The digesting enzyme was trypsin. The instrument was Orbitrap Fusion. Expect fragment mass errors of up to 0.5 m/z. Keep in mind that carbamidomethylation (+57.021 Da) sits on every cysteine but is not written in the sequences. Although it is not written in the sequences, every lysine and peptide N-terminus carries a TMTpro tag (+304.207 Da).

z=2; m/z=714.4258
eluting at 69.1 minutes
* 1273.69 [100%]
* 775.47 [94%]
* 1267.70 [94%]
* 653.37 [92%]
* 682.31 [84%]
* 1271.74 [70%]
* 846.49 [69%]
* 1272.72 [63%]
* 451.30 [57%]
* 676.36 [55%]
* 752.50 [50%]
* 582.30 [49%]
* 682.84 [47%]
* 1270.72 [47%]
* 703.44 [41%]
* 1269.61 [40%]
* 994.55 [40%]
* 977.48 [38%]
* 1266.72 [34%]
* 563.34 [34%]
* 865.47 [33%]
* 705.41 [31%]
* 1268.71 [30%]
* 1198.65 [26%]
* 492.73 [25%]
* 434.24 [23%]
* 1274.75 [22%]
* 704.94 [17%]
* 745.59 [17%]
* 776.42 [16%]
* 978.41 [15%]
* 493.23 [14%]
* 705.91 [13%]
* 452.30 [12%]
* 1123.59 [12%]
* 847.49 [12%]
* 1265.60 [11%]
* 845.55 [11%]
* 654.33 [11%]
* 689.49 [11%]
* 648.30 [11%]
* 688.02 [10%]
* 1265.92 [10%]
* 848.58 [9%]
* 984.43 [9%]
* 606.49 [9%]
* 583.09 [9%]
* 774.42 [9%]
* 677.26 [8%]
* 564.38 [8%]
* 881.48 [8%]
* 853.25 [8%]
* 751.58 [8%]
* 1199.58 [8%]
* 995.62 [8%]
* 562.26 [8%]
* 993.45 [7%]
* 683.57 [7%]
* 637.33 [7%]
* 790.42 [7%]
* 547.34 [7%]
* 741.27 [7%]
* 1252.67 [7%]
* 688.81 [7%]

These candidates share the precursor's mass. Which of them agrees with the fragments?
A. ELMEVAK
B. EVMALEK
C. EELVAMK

The answer is EELVAMK, option C.

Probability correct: 99%
Peak labels: 775.47 b4 | 653.37 y3 | 846.49 b5 | 451.30 y1 | 676.36 b3 | 752.50 y4 | 582.30 y2 | 994.55 y6 | 977.48 b6 | 563.34 b2 | 865.47 y5 | 705.41 p-H2O²⁺ | 434.24 b1 | 776.42 b4+i | 978.41 b6+i | 452.30 y1+i | 847.49 b5+i | 654.33 y3+i | 648.30 a3 | 677.26 b3+i | 564.38 b2+i | 995.62 y6+i